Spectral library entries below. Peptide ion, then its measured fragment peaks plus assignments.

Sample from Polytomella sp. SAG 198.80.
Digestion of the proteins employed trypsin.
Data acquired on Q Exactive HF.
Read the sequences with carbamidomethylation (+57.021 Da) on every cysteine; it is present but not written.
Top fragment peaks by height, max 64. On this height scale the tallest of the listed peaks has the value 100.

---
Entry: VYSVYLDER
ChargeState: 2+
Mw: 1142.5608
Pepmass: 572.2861
mz: [120.081, 129.102, 130.086, 136.076, 143.118, 147.113, 159.113, 169.097, 171.112, 173.128, 175.119, 186.123, 187.108, 201.123, 202.082, 214.119, 228.134, 235.143, 244.165, 260.197, 263.139, 270.179, 297.166, 301.150, 304.161, 314.170, 315.203, 327.127, 332.158, 350.170, 359.264, 386.239, 402.163, 419.187, 457.278, 474.261, 489.288, 515.239, 524.232, 532.274, 555.318, 561.277, 587.351, 613.366, 617.325, 656.341, 676.362, 695.333, 702.364, 713.352, 726.454, 745.402, 773.434, 794.396, 798.426, 800.376, 817.398, 826.523, 832.431, 881.435, 913.454, 929.497, 1027.587, 1044.496]
intensity: [1.7, 3.4, 1.5, 9.7, 1.3, 2.7, 1.4, 1.6, 1.4, 1.2, 5.5, 2.3, 1.7, 2.3, 2.0, 2.9, 1.5, 8.9, 2.3, 3.0, 4.0, 1.2, 6.2, 2.2, 16.1, 8.4, 15.9, 1.4, 5.5, 3.8, 2.1, 7.8, 1.5, 1.3, 4.5, 2.9, 1.7, 2.5, 1.8, 5.6, 3.2, 2.8, 3.6, 20.9, 4.8, 2.9, 3.4, 25.3, 3.2, 5.2, 16.7, 9.4, 4.4, 15.1, 4.4, 6.1, 37.6, 4.0, 7.3, 100.0, 15.3, 13.6, 8.2, 21.7]
ann: [null, null, null, "imm. Y", null, null, "internal SV-CO", "internal SV-H2O", null, null, "y1", null, "internal SV", null, null, null, null, "a2", null, null, "b2", null, null, null, "y2", null, null, null, "b3-H2O", "b3", null, null, "y3-NH3", "y3", null, null, null, null, null, "y4", null, null, null, null, null, null, null, "y5", null, null, null, null, null, "y6", null, null, null, null, null, "y7", null, null, null, "y8"]
Confidence in the match: 99%

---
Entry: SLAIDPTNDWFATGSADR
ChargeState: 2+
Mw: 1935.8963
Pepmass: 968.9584
mz: [120.081, 129.102, 136.076, 159.092, 169.097, 173.128, 175.118, 201.124, 268.165, 272.158, 274.188, 293.112, 300.161, 343.161, 354.171, 376.158, 387.927, 394.122, 428.289, 453.237, 515.328, 539.213, 594.266, 606.279, 677.315, 716.356, 727.404, 786.343, 797.362, 824.387, 878.945, 880.439, 940.480, 979.503, 1010.469, 1012.541, 1045.476, 1125.486, 1279.694, 1340.590, 1437.624, 1552.650]
intensity: [1.3, 1.6, 2.8, 1.0, 1.0, 3.1, 3.0, 6.1, 1.1, 6.8, 3.1, 2.6, 1.9, 1.2, 1.4, 1.4, 1.8, 3.7, 2.3, 2.0, 5.0, 2.5, 3.6, 2.9, 14.0, 6.8, 7.2, 4.3, 9.5, 11.8, 5.4, 7.7, 7.9, 10.3, 38.3, 13.2, 8.5, 11.2, 87.6, 10.7, 100.0, 21.0]
ann: ["imm. F", null, null, "imm. W", null, "a2", "y1", "b2", null, "b3", null, null, null, null, null, null, null, null, null, null, null, null, null, "y6", "y7", null, null, null, null, "y8", null, null, null, null, "y9", null, null, "y10", null, "y12", "y13", "y14"]
Confidence in the match: 99%